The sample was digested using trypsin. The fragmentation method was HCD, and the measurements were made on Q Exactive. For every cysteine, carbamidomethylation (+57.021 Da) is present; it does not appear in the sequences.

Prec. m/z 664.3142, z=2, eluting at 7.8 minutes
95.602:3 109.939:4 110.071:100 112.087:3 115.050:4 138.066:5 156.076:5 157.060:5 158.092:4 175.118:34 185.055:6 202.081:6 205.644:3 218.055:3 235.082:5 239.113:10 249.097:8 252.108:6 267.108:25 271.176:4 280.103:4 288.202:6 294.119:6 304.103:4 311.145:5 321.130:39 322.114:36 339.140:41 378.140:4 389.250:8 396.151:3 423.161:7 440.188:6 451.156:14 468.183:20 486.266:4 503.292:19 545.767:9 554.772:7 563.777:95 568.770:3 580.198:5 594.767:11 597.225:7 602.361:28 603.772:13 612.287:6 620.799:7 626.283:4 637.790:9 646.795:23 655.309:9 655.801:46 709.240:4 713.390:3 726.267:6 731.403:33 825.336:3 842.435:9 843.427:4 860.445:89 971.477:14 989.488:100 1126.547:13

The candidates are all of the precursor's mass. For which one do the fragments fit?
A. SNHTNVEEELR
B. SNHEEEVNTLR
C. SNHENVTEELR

Choice B (SNHEEEVNTLR). Matching b and y ions: 9 for A, 17 for B and 10 for C.

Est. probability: 99%
Annotation: 175.118 [y1] | 288.202 [y2] | 389.250 [y3] | 503.292 [y4] | 602.361 [y5] | 731.403 [y6] | 860.445 [y7] | 989.488 [y8] | 1126.547 [y9] | 563.777 [y9(2+)] | 620.799 [y10(2+)] | 202.081 [b2] | 339.140 [b3] | 468.183 [b4] | 597.225 [b5] | 726.267 [b6] | 825.336 [b7] | 158.092 [y1-17] | 271.176 [y2-17] | 486.266 [y4-17] | 713.390 [y6-18] | 842.435 [y7-18] | 971.477 [y8-18] | 554.772 [y9-18(2+)] | 612.287 [y10-17(2+)] | 185.055 [b2-17] | 321.130 [b3-18] | 322.114 [b3-17] | 451.156 [b4-17] | 580.198 [b5-17] | 709.240 [b6-17] | 311.145 [a3] | 440.188 [a4] | 655.309 [p-18(2+)] | 655.801 [p-17(2+)] | 239.113 [internal-HE-28] | 249.097 [internal-HE-18] | 252.108 [internal-NH] | 267.108 [internal-HE] | 378.140 [internal-HEE-18] | 396.151 [internal-HEE] | 110.071 [imm H] | 112.087 [imm R-17]